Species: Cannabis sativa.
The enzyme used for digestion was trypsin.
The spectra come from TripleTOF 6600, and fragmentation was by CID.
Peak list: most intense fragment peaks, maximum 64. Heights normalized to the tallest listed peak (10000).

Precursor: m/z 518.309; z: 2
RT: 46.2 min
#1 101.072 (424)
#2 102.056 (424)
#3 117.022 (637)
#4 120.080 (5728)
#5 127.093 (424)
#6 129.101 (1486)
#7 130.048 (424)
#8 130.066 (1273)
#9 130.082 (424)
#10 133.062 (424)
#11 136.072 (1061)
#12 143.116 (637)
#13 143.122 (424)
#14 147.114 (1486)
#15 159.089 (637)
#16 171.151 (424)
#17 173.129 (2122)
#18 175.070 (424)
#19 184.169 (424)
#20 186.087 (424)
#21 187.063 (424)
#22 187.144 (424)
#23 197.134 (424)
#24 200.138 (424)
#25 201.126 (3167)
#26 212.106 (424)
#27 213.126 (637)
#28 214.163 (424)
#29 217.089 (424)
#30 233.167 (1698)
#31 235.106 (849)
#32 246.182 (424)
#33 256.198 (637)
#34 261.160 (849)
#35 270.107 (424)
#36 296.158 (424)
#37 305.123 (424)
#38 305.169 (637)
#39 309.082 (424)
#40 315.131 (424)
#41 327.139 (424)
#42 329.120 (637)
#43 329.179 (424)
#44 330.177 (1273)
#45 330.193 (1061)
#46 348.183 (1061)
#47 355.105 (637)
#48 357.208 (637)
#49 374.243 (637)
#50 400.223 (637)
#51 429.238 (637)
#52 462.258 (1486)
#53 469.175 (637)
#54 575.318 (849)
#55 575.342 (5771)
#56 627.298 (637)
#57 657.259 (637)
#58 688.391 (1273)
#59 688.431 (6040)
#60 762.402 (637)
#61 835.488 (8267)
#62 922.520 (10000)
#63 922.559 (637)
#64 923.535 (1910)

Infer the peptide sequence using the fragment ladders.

Precursor at m/z 518.309 and 2+, hence neutral mass 1034.603 Da.

y ladder (C-terminus first), start = water + proton (19.018):
y1 147.114: +128.096 = K
y2 246.182: +99.068 = V
y4 462.258: +216.076 = possibly C + L/I, or D + T, or E + S
y5 575.342: +113.084 = L/I
y6 688.431: +113.089 = L/I
y7 835.488: +147.057 = F
y8 922.520: +87.032 = S
MH+ - last y ion: 113.09 = L/I

These steps get as far as LSFLL<gap 216.076>VK, leaving the gaps open. L stands for leucine or isoleucine, which have the same mass.

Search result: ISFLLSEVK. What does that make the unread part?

The gap of 216.076 is SE, calculated 216.075.
Total: 1034.601 Da calculated, 1034.603 Da from the precursor.

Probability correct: 0.99
Peak identities: 102.056 is immonium E, 120.080 is immonium F, 129.101 is y1-H2O, 147.114 is y1, 173.129 is a2, 201.126 is b2, 233.167 is int. FL-CO, 246.182 is y2, 261.160 is int. FL, 330.177 is b3-H2O, 357.208 is y3-H2O, 374.243 is int. FLL, 429.238 is int. LSEV, 462.258 is y4, 575.342 is y5, 688.431 is y6, 835.488 is y7, 922.520 is y8